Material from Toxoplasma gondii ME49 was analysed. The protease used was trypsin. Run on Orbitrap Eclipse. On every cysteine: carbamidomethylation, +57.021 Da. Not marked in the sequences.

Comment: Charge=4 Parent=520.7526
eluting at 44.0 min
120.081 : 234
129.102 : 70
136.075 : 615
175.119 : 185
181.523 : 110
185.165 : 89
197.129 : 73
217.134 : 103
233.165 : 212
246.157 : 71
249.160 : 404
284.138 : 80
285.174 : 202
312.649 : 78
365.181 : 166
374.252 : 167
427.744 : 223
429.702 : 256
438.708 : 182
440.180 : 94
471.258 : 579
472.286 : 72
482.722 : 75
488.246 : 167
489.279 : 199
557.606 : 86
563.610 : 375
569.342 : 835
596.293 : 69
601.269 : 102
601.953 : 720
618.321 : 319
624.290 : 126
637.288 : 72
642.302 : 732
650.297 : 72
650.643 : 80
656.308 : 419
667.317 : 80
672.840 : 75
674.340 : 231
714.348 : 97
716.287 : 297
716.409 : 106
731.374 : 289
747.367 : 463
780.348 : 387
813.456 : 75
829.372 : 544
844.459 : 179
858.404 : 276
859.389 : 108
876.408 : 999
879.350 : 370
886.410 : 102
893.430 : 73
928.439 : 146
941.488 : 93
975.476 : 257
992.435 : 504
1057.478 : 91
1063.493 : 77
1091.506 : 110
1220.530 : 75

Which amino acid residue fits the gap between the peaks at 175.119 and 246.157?
gap=71.038; residue=alanine (A); residue mass=71.037

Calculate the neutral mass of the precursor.
2078.981 Da [(m/z − 1.00728) × 4].

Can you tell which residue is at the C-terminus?
Arginine, R.

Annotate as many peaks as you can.
175.119 y1+, 246.157 y2+, 374.252 y3+, 489.279 y4+, 618.321 y5+, 747.367 y6+, 876.408 y7+, 438.708 y7++, 975.476 y8+, 488.246 y8++, 563.610 y14+++, 601.953 y15+++, 656.308 y16+++, 992.435 b8+, 667.317 b11++, 365.181 y6-H2O++, 858.404 y7-H2O+, 859.389 y7-NH3+, 429.702 y7-H2O++, 249.160 a2+, 136.075 imm Y

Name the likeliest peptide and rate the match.
LYDERGEELVEEEDKAR (0.99)

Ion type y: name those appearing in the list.
y1, y2, y3, y4, y5, y6, y7, y8, y14, y15 and y16.

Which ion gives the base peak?
m/z 876.408 is labelled y7+, which refers to the last 7 residues (EEEDKAR), charge 1+.